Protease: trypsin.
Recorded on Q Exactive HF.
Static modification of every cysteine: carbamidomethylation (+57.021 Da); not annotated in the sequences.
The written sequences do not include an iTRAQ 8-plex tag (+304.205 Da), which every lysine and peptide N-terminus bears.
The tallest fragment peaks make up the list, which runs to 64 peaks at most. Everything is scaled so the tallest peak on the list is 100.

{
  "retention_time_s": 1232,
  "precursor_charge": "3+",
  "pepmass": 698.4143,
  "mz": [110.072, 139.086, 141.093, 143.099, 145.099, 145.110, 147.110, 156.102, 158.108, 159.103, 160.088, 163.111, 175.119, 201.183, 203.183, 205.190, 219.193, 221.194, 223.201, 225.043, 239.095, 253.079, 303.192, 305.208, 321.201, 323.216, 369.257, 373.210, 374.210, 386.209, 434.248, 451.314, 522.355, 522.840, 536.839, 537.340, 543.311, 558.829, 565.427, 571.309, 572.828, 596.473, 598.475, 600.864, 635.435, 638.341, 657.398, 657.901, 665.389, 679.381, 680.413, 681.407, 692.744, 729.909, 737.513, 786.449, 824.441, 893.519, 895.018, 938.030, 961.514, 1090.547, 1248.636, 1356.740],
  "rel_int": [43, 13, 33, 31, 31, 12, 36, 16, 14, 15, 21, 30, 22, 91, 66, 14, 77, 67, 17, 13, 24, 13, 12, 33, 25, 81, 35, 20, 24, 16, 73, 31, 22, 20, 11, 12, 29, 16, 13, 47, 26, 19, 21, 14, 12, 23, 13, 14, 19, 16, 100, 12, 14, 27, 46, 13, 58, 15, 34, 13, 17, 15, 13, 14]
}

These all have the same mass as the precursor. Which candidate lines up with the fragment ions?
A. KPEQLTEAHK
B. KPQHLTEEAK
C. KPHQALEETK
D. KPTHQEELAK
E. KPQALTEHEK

It is D, KPTHQEELAK.

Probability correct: 90%
Peak assignments:
451.314 → y1
522.355 → y2
635.435 → y3
893.519 → y5
1356.740 → y9
737.513 → b1
369.257 → b1^2+
536.839 → b4^2+
600.864 → b5^2+
665.389 → b6^2+
729.909 → b7^2+
786.449 → b8^2+
571.309 → y7-NH3^2+
692.744 → parent-NH3^3+
110.072 → Imm-H
537.340 → b4^2+ M+1